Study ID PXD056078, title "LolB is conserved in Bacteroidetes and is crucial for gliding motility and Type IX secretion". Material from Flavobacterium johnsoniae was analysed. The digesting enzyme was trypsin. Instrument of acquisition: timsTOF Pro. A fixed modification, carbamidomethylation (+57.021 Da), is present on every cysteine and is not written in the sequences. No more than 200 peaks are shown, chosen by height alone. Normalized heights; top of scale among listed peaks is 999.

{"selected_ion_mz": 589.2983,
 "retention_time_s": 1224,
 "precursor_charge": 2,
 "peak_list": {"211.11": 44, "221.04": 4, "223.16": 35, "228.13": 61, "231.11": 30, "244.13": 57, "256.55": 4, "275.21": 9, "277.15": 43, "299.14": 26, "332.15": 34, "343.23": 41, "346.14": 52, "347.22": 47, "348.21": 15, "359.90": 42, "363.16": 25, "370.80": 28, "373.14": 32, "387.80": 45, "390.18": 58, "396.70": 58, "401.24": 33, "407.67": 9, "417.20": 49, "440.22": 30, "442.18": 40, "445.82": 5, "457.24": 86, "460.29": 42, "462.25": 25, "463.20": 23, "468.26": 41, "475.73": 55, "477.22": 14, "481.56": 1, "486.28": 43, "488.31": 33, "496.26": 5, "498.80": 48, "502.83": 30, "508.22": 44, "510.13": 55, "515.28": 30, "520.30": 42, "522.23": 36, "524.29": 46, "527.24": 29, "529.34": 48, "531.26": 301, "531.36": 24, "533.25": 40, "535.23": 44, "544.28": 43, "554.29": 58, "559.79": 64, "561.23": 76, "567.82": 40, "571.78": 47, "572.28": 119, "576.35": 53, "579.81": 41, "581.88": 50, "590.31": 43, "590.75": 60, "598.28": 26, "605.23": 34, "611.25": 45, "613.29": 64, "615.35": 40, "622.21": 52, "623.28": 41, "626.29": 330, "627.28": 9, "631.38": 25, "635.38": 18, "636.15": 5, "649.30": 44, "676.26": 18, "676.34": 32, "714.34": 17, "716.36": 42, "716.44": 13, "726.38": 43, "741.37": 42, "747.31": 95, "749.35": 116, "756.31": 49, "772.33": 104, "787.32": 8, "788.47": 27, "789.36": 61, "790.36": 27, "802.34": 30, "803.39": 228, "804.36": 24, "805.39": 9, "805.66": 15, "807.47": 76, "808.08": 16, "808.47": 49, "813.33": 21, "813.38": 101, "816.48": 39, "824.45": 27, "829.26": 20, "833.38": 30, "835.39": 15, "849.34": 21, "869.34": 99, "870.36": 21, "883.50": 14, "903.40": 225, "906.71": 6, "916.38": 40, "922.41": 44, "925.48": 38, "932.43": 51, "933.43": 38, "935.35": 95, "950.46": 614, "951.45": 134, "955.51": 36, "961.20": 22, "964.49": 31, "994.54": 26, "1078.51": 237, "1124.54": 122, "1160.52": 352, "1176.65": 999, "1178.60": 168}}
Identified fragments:
  950.46 y7+
  531.26 y8-NH3++
  1078.51 y8+
  803.39 y6+
  903.40 b7+
  561.23 int FSYY
  228.13 b2+
  475.73 y7++
  211.11 b2-NH3+
  277.15 y4++
  716.36 y5+
Candidates:
* VQFSYYDKK	99%
Precursor mass error: +0.4 ppm; Intensity explained: 23%; Precursor neutral mass: 1176.582 Da; Cleavage: one end was not made by the enzyme; Order not shown by the fragments: Y6-D7